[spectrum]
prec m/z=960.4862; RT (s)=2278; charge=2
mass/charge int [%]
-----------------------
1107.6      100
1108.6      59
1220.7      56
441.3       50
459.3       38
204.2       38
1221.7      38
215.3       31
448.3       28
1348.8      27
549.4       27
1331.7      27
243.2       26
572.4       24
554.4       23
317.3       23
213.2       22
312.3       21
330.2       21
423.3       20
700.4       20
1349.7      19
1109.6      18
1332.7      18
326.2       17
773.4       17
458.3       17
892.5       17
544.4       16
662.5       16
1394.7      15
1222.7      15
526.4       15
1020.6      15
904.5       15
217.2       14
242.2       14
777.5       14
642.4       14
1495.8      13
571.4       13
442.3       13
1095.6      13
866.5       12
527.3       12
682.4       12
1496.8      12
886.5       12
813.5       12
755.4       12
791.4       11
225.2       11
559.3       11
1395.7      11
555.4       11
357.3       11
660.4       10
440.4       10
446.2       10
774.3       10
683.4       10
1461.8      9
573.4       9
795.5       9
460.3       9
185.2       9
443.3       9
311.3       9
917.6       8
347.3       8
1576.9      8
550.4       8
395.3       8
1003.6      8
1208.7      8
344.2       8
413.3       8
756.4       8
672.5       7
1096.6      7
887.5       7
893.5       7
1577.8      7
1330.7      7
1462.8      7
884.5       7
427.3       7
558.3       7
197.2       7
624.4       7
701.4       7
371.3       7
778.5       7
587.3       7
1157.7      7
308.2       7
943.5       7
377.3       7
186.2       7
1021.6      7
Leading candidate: ELSELQISQDDLTMIGK
Match probability: 99%
Close rivals: n/a
Elemental formula: C81H138N20O31S
Precursor error: +1.1 ppm
Intensity explained: 61%
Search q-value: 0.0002
Observed mass: 1918.958 Da
Order not shown by the fragments: E1-L2, G16-K17
Assigned peaks:
204.2 → y2 +GK
317.3 → y3 +I
448.3 → y4 +M
549.4 → y5 +T
662.5 → y6 +L
777.5 → y7 +D
892.5 → y8 +D
1020.6 → y9 +Q
1107.6 → y10 +S
1220.7 → y11 +I
1348.8 → y12 +Q
1461.8 → y13 +L
243.2 → b2 +EL
330.2 → b3 +S
459.3 → b4 +E
572.4 → b5 +L
700.4 → b6 +Q
813.5 → b7 +I
1003.6 → y9-NH3
1330.7 → y12-H2O
1331.7 → y12-NH3
225.2 → b2-H2O
312.3 → b3-H2O
441.3 → b4-H2O
554.4 → b5-H2O
682.4 → b6-H2O
795.5 → b7-H2O
215.3 → a2
544.4 → a5
672.5 → a6
442.3 → b4-H2O 13C
460.3 → b4 13C
550.4 → y5 13C
555.4 → b5-H2O 13C
573.4 → b5 13C
701.4 → b6 13C
778.5 → y7 13C
893.5 → y8 13C
1021.6 → y9 13C
1108.6 → y10 13C
1221.7 → y11 13C
1332.7 → y12-NH3 13C
1349.7 → y12 13C
1462.8 → y13 13C

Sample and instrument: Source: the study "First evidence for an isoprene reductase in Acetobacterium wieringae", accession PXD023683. The protease used was trypsin. The peptide ions were fragmented by HCD; the mass spectrometer was Orbitrap Fusion Lumos. Expect fragment mass errors of up to 0.5 m/z.